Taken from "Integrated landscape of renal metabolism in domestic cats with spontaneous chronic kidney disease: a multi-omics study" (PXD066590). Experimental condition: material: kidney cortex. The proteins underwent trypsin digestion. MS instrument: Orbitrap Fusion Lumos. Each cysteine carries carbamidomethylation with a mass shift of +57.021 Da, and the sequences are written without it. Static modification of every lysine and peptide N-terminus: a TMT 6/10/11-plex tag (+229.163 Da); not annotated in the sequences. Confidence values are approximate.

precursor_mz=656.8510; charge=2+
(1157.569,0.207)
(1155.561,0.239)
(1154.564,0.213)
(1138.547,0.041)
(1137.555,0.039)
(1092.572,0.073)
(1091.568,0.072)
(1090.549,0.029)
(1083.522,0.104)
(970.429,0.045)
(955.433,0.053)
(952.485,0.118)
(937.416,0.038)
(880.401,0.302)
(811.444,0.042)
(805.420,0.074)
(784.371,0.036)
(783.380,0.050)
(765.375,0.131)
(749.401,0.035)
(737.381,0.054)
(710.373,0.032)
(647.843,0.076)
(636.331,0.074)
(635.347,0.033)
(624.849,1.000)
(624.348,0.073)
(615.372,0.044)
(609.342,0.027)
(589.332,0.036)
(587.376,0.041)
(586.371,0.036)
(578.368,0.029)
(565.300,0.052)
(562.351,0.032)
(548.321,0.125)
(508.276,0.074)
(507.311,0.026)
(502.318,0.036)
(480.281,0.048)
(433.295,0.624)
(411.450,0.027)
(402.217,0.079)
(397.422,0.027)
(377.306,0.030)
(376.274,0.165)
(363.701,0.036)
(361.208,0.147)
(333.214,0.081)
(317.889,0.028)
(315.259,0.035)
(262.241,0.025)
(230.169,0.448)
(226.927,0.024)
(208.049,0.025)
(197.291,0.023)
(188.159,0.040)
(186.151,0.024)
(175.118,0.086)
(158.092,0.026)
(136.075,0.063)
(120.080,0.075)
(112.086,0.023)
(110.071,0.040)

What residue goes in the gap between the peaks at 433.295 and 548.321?
For a gap of 115.026, the match is asparagine (N) with deamidation, with residue mass 115.027.

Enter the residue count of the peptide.
The peptide is 8 residues long.

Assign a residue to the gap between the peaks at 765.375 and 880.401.
Observed 115.026, residue mass 115.027, matched to asparagine (N) with deamidation.

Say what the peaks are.
y1 +K	376.274
y2 +G	433.295
y3 +N[Deamidated]	548.321
y6 +GAE	805.420
y7 +F	952.485
b1 +M	361.208
b2 +F	508.276
b3 +G	565.300
b4 +A	636.331
b5 +E	765.375
b6 +N[Deamidated]	880.401
b7 +G	937.416
a1	333.214
a2	480.281
a5	737.381
precursor-18(2+)	647.843
imm(F)	120.080
tag ion	230.169

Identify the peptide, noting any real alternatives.
MFGAEN[Deamidated]GK [firm]

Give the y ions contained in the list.
y1, y2, y3, y6 and y7.

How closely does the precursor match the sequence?
The calculated m/z equals 656.8522; accordingly, the error equals -1.8 ppm.

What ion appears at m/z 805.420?
The signal at m/z 805.420 corresponds to y6, namely the last 6 residues (GAENGK), charge 1+.

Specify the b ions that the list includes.
b1, b2, b3, b4, b5, b6 and b7.